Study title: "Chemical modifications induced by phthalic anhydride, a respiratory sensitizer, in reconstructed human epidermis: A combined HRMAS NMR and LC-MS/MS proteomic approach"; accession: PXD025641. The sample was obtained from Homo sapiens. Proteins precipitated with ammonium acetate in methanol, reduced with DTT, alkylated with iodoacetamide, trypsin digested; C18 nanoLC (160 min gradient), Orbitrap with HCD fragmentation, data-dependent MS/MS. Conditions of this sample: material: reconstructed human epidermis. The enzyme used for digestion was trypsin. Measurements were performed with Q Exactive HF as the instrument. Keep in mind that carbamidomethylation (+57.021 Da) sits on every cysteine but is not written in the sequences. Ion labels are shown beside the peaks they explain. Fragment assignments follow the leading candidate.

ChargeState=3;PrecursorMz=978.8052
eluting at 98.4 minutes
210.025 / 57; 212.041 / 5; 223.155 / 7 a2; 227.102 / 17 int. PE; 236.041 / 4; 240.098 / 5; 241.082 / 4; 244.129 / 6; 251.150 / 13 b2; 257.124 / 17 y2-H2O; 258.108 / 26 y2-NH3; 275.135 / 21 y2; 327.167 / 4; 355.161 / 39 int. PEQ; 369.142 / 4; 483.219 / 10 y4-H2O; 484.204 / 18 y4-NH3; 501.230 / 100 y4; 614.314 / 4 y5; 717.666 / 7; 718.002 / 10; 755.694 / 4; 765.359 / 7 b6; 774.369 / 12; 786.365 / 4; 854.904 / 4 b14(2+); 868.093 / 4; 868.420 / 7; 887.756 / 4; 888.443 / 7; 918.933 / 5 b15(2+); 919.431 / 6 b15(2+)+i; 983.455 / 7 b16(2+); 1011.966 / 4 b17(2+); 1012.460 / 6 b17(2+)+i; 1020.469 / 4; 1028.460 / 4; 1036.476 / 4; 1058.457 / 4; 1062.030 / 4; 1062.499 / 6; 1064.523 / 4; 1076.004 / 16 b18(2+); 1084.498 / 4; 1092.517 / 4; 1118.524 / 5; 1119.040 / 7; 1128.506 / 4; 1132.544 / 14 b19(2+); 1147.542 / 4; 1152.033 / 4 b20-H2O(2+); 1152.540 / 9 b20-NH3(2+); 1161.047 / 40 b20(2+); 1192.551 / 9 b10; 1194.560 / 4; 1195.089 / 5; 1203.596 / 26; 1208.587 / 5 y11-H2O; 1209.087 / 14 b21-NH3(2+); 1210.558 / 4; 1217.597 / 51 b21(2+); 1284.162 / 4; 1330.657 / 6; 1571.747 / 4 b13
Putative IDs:
- HLEQQEGQLEHLEHQEGQLGLPEQQ	99%
Modifications: none | Elemental formula: C124H192N38O45 | Cleavages seen: 13 of 24 | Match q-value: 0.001 | Protein: Involucrin (IVL, P07476) | Protein positions: 345-369 | Species: Homo sapiens | Termini: one end was not made by the enzyme